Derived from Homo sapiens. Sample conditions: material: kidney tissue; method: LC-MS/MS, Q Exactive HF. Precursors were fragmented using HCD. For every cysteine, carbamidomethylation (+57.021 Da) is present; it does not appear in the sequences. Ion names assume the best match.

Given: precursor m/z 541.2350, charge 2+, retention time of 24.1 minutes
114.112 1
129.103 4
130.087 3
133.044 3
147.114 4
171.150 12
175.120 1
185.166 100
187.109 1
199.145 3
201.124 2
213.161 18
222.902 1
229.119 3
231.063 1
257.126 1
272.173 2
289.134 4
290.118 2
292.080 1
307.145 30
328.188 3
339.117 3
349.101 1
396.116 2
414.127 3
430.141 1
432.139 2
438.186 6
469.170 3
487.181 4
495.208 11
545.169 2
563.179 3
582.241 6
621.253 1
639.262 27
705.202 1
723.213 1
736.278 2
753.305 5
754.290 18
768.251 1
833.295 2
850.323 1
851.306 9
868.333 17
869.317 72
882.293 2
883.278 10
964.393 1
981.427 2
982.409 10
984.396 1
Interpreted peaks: [(147.114, "y1"), (307.145, "y2"), (438.186, "y3"), (495.208, "y4"), (582.241, "y5"), (639.262, "y6"), (754.290, "y7"), (869.317, "y8"), (982.409, "y9"), (213.161, "b2"), (328.188, "b3"), (129.103, "y1-H2O"), (130.087, "y1-NH3"), (289.134, "y2-H2O"), (290.118, "y2-NH3"), (621.253, "y6-H2O"), (736.278, "y7-H2O"), (851.306, "y8-H2O"), (964.393, "y9-H2O"), (185.166, "a2"), (201.124, "internal-ID-CO"), (229.119, "internal-ID"), (231.063, "internal-DN[Deamidated]"), (292.080, "internal-MC"), (349.101, "internal-GMC"), (133.044, "immonium C(cam)")]
Match: VIDN[Deamidated]GSGMCK, firm, 99%
Modifications: deamidation on N4
Elemental formula: C42H72N12O17S2
Monoisotopic mass: 1080.4580 Da
Matched intensity: 79%
Neutral mass: 1080.455 Da